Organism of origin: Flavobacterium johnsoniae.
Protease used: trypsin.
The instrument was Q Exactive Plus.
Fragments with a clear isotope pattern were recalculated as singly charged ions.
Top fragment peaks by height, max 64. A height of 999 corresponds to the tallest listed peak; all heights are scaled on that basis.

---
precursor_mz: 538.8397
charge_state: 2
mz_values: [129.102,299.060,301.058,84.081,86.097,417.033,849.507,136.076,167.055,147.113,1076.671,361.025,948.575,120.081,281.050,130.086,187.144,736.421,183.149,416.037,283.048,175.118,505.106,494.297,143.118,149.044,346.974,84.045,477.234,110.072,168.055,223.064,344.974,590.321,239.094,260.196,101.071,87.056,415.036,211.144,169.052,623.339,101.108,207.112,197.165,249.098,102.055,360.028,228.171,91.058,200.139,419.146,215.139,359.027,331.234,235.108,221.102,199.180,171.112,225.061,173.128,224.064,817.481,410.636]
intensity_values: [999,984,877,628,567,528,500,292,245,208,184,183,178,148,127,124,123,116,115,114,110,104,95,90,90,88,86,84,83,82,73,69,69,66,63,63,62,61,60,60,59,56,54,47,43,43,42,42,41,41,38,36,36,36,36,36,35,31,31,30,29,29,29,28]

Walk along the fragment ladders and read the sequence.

Precursor (2+) at m/z 538.8397: neutral mass 1075.665 Da.

y ions in order from the C-terminus, measured from water plus a proton (19.018):
y1 147.113: +128.095 = K
y2 260.196: +113.083 = L/I
y3 331.234: +71.038 = A
y4 494.297: +163.063 = Y
y5 623.339: +129.042 = E
y6 736.421: +113.082 = L/I
y7 849.507: +113.086 = L/I
y8 948.575: +99.068 = V
Gap from the last y ion to MH+: 128.10 = K

Reading from the N-terminal end, the b series starts at a proton (1.007):
b2 228.171: +227.164 = a gap that could be K + V
b 817.481: +589.310 = an unresolved gap
(MH+ - H2O) less the final b ion: 241.18 = a gap that could be K + L/I

This spectrum was matched to KVLLEYALK, which has a computed mass of 1075.664 Da. Telling L from I takes more than these masses.

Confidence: very high, 99%
Assignments: imm E-18 (84.045), imm K-17 (84.081), imm L/I (86.097), a1 (101.108), imm E (102.055), y1-18 (129.102), y1-17 (130.086), imm Y (136.076), y1 (147.113), b2-17 (211.144), b2 (228.171), y2 (260.196), y3 (331.234), internal LEYA (477.234), y4 (494.297), y5 (623.339), y6 (736.421), b7 (817.481), y7 (849.507), y8 (948.575), parent (1076.671)